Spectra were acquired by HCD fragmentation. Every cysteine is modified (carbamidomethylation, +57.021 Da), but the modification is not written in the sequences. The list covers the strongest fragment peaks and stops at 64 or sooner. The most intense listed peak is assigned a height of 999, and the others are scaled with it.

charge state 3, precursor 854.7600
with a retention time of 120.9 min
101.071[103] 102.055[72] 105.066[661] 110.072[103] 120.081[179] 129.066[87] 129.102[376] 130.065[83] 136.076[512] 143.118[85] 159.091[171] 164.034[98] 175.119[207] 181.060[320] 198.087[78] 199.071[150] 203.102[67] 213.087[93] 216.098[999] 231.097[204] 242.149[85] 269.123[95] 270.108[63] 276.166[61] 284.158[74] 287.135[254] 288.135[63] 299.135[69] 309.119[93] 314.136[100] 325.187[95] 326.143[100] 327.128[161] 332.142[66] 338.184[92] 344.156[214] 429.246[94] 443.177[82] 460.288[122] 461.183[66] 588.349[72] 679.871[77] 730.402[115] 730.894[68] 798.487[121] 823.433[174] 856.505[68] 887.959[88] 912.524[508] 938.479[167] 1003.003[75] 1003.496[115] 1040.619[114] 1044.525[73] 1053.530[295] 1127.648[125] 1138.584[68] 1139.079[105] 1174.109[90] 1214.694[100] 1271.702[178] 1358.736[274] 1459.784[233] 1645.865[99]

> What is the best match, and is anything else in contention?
{"SQAGITETEWTSGSSKGGPLQALTR": 0.90}

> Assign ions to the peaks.
y1+ 175.119
y2+ 276.166
y4+ 460.288
y5+ 588.349
y7+ 798.487
y9+ 912.524
y10+ 1040.619
y11+ 1127.648
y12+ 1214.694
y13+ 1271.702
y14+ 1358.736
y14++ 679.871
y15+ 1459.784
y15++ 730.402
y16+ 1645.865
y16++ 823.433
y17++ 887.959
y18++ 938.479
y19++ 1003.003
y20++ 1053.530
y22++ 1138.584
y23++ 1174.109
b2+ 216.098
b3+ 287.135
b4+ 344.156
y20-H2O++ 1044.525
b2-H2O+ 198.087
b2-NH3+ 199.071
b3-H2O+ 269.123
b3-NH3+ 270.108
b4-H2O+ 326.143
b4-NH3+ 327.128
int. AG 129.066
int. TE-CO 203.102
int. TE-H2O 213.087
int. TE 231.097
int. LQ 242.149
int. WT 288.135
int. TET-H2O 314.136
int. GGPL 325.187
int. TET 332.142
Q immonium 101.071
E immonium 102.055
W immonium 159.091
y22++ iso1 1139.079